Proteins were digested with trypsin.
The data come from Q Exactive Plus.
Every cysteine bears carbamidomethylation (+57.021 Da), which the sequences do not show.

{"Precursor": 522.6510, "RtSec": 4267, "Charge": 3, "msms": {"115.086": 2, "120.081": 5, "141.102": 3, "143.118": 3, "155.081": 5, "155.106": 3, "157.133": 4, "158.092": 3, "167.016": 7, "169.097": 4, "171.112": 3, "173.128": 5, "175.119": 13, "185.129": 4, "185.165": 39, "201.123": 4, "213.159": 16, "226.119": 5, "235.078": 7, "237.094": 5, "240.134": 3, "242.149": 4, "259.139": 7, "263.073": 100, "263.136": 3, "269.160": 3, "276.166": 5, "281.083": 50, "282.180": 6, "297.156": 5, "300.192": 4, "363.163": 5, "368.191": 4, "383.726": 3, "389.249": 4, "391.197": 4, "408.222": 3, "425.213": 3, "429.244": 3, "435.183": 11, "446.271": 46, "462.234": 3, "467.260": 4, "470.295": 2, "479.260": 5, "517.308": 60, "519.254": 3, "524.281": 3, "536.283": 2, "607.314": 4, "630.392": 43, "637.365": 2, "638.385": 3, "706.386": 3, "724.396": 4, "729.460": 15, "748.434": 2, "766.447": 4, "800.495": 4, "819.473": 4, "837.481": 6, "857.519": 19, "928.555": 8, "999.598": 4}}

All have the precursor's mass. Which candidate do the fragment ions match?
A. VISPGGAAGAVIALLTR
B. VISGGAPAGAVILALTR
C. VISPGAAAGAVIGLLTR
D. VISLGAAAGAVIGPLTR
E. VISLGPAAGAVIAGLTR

VISLGPAAGAVIAGLTR, choice E. Matched b and y ions: 5 for A, 5 for B, 6 for C, 6 for D and 17 for E.

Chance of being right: 99%
Fragment ions: y1 +R at 175.119 | y2 +T at 276.166 | y3 +L at 389.249 | y4 +G at 446.271 | y5 +A at 517.308 | y6 +I at 630.392 | y7 +V at 729.460 | y8 +A at 800.495 | y9 +G at 857.519 | y10 +A at 928.555 | y11 +A at 999.598 | b2 +VI at 213.159 | b3 +S at 300.192 | b5 +LG at 470.295 | b7 +PA at 638.385 | b9 +AG at 766.447 | b10 +A at 837.481 | y1-NH3 at 158.092 | y2-NH3 at 259.139 | y4-NH3 at 429.244 | b3-H2O at 282.180 | b9-H2O at 748.434 | b10-H2O at 819.473 | a2 at 185.165 | int PA-CO at 141.102 | int LG-CO at 143.118 | int GP at 155.081 | int IA-CO at 157.133 | int PA at 169.097 | int LG at 171.112 | int IS-CO at 173.128 | int IA at 185.129 | int IS at 201.123 | int GPA at 226.119 | int PAA at 240.134 | int IAG at 242.149 | int GPAA at 297.156 | int PAAGA at 368.191 | int PAAGAV at 467.260